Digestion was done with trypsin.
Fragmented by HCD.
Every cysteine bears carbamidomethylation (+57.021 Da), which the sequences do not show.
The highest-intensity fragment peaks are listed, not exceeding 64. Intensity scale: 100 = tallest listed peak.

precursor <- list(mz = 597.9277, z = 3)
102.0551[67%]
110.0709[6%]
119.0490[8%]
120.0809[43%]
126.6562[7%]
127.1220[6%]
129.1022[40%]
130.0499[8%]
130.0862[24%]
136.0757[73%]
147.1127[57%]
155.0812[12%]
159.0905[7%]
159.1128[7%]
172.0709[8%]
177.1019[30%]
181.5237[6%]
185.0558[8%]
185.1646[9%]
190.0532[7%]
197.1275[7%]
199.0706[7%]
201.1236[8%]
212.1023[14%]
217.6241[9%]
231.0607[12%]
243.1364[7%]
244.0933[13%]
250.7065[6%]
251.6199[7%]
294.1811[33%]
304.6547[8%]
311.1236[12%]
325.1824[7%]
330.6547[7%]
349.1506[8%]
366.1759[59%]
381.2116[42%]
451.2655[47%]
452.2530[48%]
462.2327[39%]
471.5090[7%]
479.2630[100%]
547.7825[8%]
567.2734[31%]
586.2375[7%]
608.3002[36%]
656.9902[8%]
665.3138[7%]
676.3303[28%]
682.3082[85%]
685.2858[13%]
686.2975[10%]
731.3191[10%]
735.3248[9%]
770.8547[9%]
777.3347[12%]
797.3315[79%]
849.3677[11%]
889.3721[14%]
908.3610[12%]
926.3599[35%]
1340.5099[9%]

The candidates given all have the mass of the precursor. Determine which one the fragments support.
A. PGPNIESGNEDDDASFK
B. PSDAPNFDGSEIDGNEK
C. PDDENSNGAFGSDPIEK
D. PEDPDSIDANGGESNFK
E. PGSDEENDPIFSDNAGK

Answer: A
Matched b and y ions per candidate: 13 for A, 1 for B, 1 for C, 2 for D and 2 for E.

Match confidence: high, 99%
Fragment assignments: 147.1127 = y1; 294.1811 = y2; 381.2116 = y3; 452.2530 = y4; 567.2734 = y5; 682.3082 = y6; 797.3315 = y7; 926.3599 = y8; 155.0812 = b2; 366.1759 = b4; 479.2630 = b5; 608.3002 = b6; 1340.5099 = b13; 129.1022 = y1-H2O; 130.0862 = y1-NH3; 217.6241 = y4-H2O++; 908.3610 = y8-H2O; 349.1506 = b4-NH3; 462.2327 = b5-NH3; 735.3248 = b8-NH3; 849.3677 = b9-NH3; 451.2655 = a5; 172.0709 = int(GN); 212.1023 = int(PN); 231.0607 = int(DD); 244.0933 = int(NE); 102.0551 = imm E; 120.0809 = imm F